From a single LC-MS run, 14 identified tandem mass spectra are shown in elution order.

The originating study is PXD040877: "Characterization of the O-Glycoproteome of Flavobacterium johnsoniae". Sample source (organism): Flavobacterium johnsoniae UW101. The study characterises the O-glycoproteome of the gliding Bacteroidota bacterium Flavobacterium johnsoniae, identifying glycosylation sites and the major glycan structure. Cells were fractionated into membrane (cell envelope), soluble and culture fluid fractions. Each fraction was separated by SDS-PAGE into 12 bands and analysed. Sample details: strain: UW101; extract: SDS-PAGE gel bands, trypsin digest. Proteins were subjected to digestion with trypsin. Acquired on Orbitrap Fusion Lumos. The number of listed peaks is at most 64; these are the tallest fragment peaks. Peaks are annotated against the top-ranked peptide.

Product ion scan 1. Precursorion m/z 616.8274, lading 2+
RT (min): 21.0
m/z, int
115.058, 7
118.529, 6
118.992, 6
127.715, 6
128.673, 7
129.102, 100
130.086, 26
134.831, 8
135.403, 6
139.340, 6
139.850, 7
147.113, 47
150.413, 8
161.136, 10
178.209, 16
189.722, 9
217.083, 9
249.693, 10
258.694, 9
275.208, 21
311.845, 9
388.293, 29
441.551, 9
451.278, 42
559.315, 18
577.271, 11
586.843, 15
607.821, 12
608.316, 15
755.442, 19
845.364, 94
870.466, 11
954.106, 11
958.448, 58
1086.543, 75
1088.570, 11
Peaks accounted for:
mz,ion
129.102,y1-H2O
845.364,b7
1086.543,b9
958.448,b8
147.113,y1
451.278,y7++
388.293,y3
130.086,y1-NH3
275.208,y2
559.315,y9++
608.316,p-NH3++
607.821,p-H2O++
217.083,b2
Assignment: DTDLREDLKK (0.99)

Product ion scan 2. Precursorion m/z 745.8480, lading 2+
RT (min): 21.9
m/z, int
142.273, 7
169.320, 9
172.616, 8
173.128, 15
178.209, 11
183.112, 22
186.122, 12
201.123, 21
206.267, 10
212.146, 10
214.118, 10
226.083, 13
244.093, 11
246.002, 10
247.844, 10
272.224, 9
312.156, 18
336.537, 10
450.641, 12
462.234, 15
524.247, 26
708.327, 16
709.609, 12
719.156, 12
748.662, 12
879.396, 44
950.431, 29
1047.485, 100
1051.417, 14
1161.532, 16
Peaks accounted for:
mz,ion
1047.485,y10
879.396,y8
950.431,y9
524.247,y10++
183.112,b2-H2O
201.123,b2
312.156,b3-H2O
1161.532,y11
708.327,y6
173.128,a2
462.234,y4-NH3
226.083,int EN-H2O
244.093,int EN
Assignment: VTENPAGNDNQGFK (0.90)

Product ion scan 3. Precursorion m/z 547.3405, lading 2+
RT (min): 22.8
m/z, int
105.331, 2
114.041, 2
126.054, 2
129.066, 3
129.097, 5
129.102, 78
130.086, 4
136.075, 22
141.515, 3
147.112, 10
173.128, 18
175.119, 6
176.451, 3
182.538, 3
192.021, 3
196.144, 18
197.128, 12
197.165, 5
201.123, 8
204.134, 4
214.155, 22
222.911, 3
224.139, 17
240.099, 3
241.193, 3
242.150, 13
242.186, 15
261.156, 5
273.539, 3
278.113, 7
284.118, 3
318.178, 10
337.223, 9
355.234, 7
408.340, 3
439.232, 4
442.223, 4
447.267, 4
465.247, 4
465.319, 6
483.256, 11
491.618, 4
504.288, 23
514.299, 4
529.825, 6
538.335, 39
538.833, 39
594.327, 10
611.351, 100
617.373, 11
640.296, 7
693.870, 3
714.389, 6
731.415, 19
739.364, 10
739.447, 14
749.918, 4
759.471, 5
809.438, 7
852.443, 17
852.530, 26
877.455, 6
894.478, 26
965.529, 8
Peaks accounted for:
mz,ion
611.351,y6
129.102,y1-H2O
538.833,p-H2O++ 13C
538.335,p-H2O++
852.530,y8
214.155,a2
224.139,b2-H2O
242.186,int LK
739.447,y7
242.150,b2
197.128,int PV
318.178,y3
147.112,y1
594.327,y6-NH3
337.223,b3-H2O
355.234,b3
465.319,b4-H2O
759.471,b7-NH3
261.156,y2
465.247,int PPVGN
130.086,y1-NH3
514.299,y5
Assignment: QLLKPPVGNK (0.99)
Likely interfering peptide: SLYNLGGSKR (2+), giving y1 175.119, b2 201.123, y4 447.267, y5 504.288, y6 617.373, y7 731.415, y8 894.478

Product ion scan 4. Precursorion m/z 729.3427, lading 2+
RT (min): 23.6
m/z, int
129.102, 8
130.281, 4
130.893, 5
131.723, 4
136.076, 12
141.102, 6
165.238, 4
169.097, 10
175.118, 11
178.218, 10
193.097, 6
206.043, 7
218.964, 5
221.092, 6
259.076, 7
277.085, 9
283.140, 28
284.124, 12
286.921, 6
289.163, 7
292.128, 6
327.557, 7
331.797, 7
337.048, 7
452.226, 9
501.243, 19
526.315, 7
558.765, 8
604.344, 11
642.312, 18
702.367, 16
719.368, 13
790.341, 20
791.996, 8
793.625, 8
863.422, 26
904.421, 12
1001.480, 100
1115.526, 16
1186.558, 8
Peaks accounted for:
mz,ion
1001.480,y9
283.140,int PAN
501.243,y9++
642.312,y12++
702.367,y6
1115.526,y10
136.076,imm(Y)
904.421,y8
175.118,y1
169.097,int PA
452.226,y4
1186.558,y11
289.163,y3
193.097,int YG-CO
221.092,int YG
141.102,int PA-CO
Assignment: SSPANPSDLHYGGR (0.99)

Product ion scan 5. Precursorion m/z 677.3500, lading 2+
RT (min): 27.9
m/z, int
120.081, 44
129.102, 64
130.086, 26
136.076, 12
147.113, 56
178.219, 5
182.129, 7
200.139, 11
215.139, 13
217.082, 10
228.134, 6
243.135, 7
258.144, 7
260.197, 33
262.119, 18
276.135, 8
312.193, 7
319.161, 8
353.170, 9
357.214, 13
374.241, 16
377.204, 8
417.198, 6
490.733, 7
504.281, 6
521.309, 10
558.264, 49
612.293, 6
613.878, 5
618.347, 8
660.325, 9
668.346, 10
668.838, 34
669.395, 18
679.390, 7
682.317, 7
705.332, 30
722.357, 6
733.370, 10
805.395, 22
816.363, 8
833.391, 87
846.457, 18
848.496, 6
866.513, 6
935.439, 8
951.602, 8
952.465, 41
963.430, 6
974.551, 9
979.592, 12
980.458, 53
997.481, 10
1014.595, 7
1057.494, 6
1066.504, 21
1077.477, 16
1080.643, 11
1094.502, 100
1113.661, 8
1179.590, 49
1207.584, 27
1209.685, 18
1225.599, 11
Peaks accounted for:
mz,ion
1094.502,b9
833.391,b7
129.102,y1-H2O
147.113,y1
980.458,b8
558.264,b5
1179.590,y10-H2O
120.081,imm(F)
952.465,a8
668.838,p-NH3++
260.197,y2
705.332,b6
1207.584,b10
130.086,y1-NH3
805.395,a7
1066.504,a9
262.119,int FN
1077.477,b9-NH3
374.241,y3
357.214,y3-NH3
200.139,int NL-CO
521.309,y4
668.346,p-H2O++
353.170,b6++
276.135,int FQ
816.363,b7-NH3
490.733,b8++
504.281,y4-NH3
228.134,int NL
963.430,b8-NH3
417.198,b7++
Assignment: RTNGEFQFNLK (0.99)

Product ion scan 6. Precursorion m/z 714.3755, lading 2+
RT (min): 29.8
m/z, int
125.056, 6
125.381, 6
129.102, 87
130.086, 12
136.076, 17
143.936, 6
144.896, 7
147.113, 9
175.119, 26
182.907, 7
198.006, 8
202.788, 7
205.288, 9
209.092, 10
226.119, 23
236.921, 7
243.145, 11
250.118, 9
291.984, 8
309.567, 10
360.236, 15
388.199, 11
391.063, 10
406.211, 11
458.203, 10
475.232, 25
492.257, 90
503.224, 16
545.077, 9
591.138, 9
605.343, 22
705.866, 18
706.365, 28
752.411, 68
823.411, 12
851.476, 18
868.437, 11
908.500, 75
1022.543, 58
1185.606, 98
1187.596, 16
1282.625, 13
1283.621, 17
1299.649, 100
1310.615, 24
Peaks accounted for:
mz,ion
1299.649,y11
1185.606,y10
492.257,y4
908.500,y8
752.411,y6
1022.543,y9
706.365,p-NH3++ 13C
175.119,y1
475.232,y4-NH3
226.119,b2-NH3
605.343,y5
705.866,p-NH3++
851.476,y7
136.076,imm(Y)
1283.621,y11-NH3 13C
503.224,b4-NH3
1282.625,y11-NH3
823.411,b7
243.145,b2
406.211,b3
388.199,b3-H2O
Assignment: KNYNGVFLPGYR (0.99)

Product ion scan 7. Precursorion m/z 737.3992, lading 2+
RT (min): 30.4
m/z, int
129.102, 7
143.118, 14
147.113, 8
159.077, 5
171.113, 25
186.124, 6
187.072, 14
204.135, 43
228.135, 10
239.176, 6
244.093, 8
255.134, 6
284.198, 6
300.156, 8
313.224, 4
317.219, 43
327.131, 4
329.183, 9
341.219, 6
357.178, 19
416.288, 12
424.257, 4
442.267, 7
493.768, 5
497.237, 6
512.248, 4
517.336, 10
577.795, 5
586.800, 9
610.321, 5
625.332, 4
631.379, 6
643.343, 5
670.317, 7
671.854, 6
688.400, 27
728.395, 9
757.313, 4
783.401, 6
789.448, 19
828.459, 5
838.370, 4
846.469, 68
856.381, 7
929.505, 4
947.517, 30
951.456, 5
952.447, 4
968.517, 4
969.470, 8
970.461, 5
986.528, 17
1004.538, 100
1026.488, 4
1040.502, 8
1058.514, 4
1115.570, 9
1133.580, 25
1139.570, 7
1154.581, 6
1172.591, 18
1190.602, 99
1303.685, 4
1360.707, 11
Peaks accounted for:
mz,ion
1004.538,y11
1190.602,y13
846.469,y9
204.135,y2
317.219,y3
947.517,y10
688.400,y7
171.113,b2
1133.580,y12
789.448,y8
357.178,int GIGE
1172.591,y13-H2O
986.528,y11-H2O
187.072,int GE
143.118,a2
416.288,y4
1360.707,y15
517.336,y5
228.135,int GIG
1115.570,y12-H2O
586.800,y13-H2O++
728.395,p-H2O++
1040.502,b12-H2O
244.093,int GEG
300.156,int IGE
147.113,y1
129.102,y1-H2O
1139.570,b13-H2O
186.124,y2-H2O
631.379,y6
284.198,b3
671.854,y15-H2O++
341.219,b4
643.343,y14-H2O++
828.459,y9-H2O
159.077,int GT
493.768,y11-H2O++
610.321,b7-H2O
1303.685,y14
313.224,a4
929.505,y10-H2O
1058.514,b12
Assignment: IGIGEGTGTGNTVLGK (0.99)

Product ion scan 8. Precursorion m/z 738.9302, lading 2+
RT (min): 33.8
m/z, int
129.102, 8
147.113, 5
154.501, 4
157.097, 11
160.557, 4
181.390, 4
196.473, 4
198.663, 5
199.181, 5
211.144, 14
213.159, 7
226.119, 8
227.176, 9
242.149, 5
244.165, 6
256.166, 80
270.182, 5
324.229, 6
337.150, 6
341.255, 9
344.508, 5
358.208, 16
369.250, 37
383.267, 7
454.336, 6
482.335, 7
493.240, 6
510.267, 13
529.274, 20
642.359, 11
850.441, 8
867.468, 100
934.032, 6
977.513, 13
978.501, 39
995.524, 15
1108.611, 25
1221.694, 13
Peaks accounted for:
mz,ion
867.468,y8
256.166,b3
978.501,y9-NH3
369.250,b4
1108.611,y10
529.274,y5
358.208,y3
995.524,y9
510.267,int PQIGN
1221.694,y11
642.359,y6
157.097,b2
341.255,a4
227.176,int LI
129.102,a2
850.441,y8-NH3
226.119,int QP
482.335,b5
213.159,int VL
454.336,a5
242.149,int IQ
199.181,int LI-CO
147.113,y1
Assignment: GVVLIQPQIGNPNK (0.99)

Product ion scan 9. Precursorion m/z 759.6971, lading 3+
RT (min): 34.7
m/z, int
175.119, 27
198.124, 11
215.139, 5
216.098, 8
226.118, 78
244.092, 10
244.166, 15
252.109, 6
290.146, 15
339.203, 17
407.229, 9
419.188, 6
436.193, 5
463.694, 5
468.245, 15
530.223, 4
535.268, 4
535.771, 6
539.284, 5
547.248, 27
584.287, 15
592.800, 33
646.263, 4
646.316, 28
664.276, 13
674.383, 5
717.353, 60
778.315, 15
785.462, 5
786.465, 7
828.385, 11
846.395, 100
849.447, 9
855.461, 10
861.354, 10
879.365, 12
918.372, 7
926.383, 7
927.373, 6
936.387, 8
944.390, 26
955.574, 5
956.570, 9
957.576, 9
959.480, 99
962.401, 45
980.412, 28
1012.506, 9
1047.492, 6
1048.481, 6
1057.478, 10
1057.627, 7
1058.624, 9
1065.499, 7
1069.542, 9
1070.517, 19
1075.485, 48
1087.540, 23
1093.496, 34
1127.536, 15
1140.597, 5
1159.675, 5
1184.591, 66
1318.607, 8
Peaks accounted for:
mz,ion
846.395,y7
959.480,y8
226.118,int PQ
1184.591,y10
717.353,y6
1075.485,b9-H2O
962.401,b8-H2O
1093.496,b9
592.800,y10++
980.412,b8
646.316,y5
547.248,y4
175.119,y1
1087.540,y9
1070.517,y9-NH3
339.203,int IPQ
290.146,y2
468.245,int PQIE
584.287,y10-NH3++
778.315,b6
664.276,b5
879.365,b7
828.385,y7-H2O
198.124,int PQ-CO
861.354,b7-H2O
1318.607,b11
216.098,int NT
1065.499,a9
419.188,y3
252.109,int HN
215.139,int TI
539.284,int PQIEA
646.263,b5-H2O
530.223,y4-NH3
535.268,y9-H2O++
Assignment: ESYFHNTTIPQIEAVQEDR (0.99)
Likely interfering peptide: GDAFDYGNASIYPK (2+), giving b3 244.092, y2 244.166, y3 407.229, y8 849.447, y9 1012.506, y10 1127.536

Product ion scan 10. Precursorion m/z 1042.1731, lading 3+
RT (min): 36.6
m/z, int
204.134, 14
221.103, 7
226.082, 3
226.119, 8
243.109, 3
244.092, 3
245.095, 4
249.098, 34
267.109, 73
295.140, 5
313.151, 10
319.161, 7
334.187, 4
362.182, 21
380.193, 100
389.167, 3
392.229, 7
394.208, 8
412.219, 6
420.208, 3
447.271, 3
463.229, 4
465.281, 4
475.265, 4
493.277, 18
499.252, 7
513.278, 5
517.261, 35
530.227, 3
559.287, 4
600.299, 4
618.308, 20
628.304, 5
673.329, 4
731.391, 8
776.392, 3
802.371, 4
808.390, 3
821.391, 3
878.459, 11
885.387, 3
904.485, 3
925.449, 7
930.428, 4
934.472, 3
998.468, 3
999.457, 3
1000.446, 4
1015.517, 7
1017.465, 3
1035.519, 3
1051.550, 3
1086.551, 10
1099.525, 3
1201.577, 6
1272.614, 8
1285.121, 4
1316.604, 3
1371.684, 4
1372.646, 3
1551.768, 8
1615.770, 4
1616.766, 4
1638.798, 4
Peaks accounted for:
mz,ion
380.193,b3
267.109,b2
517.261,y5
249.098,b2-H2O
362.182,b3-H2O
618.308,y6
493.277,b4
204.134,y2
878.459,y8
1086.551,y10
313.151,int PQS
1551.768,y15-CH4SO
226.119,int PQ
1272.614,y12
394.208,b7-H2O++
731.391,y7
1015.517,y9
319.161,y3
499.252,y5-H2O
412.219,int PQSV
1201.577,y11
295.140,int PQS-H2O
628.304,y12-NH3++
245.095,int PM[Oxidation]
1616.766,y15 13C
475.265,b4-H2O
600.299,y6-H2O
1371.684,y13
1615.770,y15
673.329,int PQSVFN
465.281,a4
1638.798,y16-CH4SO
559.287,int PQSVF
904.485,b8
226.082,int NE-H2O
420.208,y4
808.390,y15++
1051.550,b9
776.392,y15-CH4SO++
530.227,int PM[Oxidation]VAD
244.092,int NE
1316.604,y24++
Assignment: EHIIPQSVFNEQSPM[Oxidation]VADAHFITPTDGK (0.99)

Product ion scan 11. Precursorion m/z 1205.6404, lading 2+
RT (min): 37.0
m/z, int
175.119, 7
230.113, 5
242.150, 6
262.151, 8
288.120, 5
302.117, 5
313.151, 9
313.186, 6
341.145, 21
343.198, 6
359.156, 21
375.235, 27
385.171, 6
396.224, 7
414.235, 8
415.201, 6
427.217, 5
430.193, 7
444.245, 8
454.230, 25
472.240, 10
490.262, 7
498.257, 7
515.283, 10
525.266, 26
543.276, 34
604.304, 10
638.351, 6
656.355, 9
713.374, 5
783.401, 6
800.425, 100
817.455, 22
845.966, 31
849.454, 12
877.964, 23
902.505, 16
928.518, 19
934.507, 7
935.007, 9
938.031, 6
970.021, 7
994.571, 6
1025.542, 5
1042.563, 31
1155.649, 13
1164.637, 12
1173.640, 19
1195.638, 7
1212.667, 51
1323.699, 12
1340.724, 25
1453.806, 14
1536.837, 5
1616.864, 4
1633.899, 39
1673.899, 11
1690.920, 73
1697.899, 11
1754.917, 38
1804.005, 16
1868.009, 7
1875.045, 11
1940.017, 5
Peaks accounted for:
mz,ion
800.425,y7
1690.920,y16-CH4SO
1212.667,y11
1633.899,y15-CH4SO
1754.917,y16
543.276,b6
845.966,y16-CH4SO++
1042.563,y9
375.235,y3
525.266,b6-H2O
1340.724,y12
454.230,b5-H2O
877.964,y16++
817.455,y15-CH4SO++
359.156,b4
341.145,b4-H2O
928.518,y8
1173.640,p-CH4SO++
902.505,y17-CH4SO++
1804.005,y17-CH4SO
1453.806,y13
1155.649,y10
849.454,y15++
1323.699,y12-NH3
1875.045,y18-CH4SO
1697.899,y15
515.283,a6
604.304,y5
472.240,b5
656.355,b7
935.007,y17++ 13C
262.151,y2
444.245,a5
934.507,y17++
1868.009,y17
430.193,int NDLS
490.262,y4
970.021,y18++
1195.638,y11-NH3
175.119,y1
415.201,int IGPM[Oxidation]
343.198,int TGAL
638.351,b7-H2O
313.186,int GALA
783.401,y7-NH3
242.150,int LQ
938.031,y18-CH4SO++
230.113,int TGA
1025.542,y9-NH3
288.120,b3
302.117,int GPM[Oxidation]
Assignment: ETGALAIGPM[Oxidation]LQGLNKPVNDLSR (0.99)

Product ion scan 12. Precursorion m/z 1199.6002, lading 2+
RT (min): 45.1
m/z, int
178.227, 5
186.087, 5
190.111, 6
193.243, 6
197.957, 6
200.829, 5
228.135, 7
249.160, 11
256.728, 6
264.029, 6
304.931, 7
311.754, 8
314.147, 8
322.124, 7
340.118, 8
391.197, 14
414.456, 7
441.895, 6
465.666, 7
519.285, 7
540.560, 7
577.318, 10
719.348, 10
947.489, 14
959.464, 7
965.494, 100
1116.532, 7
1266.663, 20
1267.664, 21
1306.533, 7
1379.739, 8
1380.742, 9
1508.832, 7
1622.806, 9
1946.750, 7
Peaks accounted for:
mz,ion
965.494,y9
1267.664,y12 13C
1266.663,y12
947.489,y9-H2O
391.197,b3
249.160,a2
577.318,y5
1380.742,y13 13C
1379.739,y13
314.147,int NAQ
228.135,int LN
186.087,int NA
Assignment: YLNAQWNEISTIPSGFSELTK (0.90)

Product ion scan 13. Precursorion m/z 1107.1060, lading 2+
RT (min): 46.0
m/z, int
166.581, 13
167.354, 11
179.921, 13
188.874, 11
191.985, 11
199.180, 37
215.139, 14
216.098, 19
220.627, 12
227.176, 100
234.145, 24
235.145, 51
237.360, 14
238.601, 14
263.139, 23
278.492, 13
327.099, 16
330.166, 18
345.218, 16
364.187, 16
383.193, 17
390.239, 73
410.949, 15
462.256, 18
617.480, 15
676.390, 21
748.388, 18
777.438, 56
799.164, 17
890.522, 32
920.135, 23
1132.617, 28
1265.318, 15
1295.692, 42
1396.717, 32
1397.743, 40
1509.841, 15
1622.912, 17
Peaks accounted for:
mz,ion
227.176,b2
390.239,b3
777.438,y7
235.145,int YV-CO
1295.692,y11
199.180,a2
1396.717,y12
890.522,y8
1132.617,y10
234.145,y2
263.139,int YV
676.390,y6
216.098,int TN
462.256,y4
330.166,int TLD
364.187,int YVT
215.139,int LT
Assignment: LLYVTNLTYNQLTTLDLSK (0.99)

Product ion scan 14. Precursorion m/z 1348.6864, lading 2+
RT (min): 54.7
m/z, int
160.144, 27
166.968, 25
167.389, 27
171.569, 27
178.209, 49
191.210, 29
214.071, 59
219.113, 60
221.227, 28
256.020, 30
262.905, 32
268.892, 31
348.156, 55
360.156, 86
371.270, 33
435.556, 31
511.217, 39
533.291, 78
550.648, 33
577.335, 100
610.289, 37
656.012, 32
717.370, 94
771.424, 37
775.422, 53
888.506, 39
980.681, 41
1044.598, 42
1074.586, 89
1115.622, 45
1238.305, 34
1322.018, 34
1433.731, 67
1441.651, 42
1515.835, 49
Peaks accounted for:
mz,ion
533.291,y5
219.113,b2
348.156,b3
775.422,y7
1515.835,y15
1115.622,y11
1044.598,y10
888.506,y8
511.217,b4
610.289,b5
Assignment: AFEYVNQTDIASLEAGVIEISEGLK (0.90)